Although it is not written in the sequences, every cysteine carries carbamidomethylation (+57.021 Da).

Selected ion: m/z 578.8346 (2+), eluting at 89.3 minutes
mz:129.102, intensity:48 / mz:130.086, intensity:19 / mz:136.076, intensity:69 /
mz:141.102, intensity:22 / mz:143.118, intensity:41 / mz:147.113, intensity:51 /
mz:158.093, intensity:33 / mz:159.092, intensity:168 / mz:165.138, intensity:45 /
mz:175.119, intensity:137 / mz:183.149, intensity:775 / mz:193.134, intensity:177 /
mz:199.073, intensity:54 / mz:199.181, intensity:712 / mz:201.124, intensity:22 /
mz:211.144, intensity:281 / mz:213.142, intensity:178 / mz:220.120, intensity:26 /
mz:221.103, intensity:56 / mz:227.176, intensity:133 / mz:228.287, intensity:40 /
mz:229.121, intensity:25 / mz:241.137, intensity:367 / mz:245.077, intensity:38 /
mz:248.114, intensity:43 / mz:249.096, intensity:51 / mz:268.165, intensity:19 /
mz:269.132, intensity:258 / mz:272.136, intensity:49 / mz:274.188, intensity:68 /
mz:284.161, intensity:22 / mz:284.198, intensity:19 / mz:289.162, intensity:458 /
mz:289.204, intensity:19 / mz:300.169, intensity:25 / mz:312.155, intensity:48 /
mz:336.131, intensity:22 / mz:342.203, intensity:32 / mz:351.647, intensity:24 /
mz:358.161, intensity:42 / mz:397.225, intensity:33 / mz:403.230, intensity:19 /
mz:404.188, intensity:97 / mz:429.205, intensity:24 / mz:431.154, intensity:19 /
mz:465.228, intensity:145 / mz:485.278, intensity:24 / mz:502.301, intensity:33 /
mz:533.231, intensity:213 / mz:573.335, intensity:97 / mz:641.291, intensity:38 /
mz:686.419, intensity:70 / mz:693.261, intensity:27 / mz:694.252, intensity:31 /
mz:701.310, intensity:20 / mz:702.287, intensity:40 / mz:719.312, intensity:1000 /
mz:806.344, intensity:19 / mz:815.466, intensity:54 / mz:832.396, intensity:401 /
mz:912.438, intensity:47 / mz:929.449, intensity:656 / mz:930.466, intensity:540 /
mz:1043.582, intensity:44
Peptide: LLDELAVEVR
ID confidence: near certain, 99%
Mods: none
Matched intensity: 17%
Source protein: Uncharacterized protein (A0A8R2QWB4)
Protein positions: 91-100
Precursor neutral mass: 1155.655 Da
Order not fixed by the main ion series: none
Assignments:
158.09  y1-17
175.12  y1
199.18  a2
227.18  b2
274.19  y2
342.20  b3
403.23  y3
485.28  y4-17
502.30  y4
573.34  y5
686.42  y6
815.47  y7
1043.58  y9

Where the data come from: The biological material was derived from Bombyx mori. Conditions of this sample: material: whole animal; time: egg, freshly laid (white); stage: egg. Digested with trypsin. Tandem mass spectra were obtained on Orbitrap Exploris 480 by means of HCD fragmentation.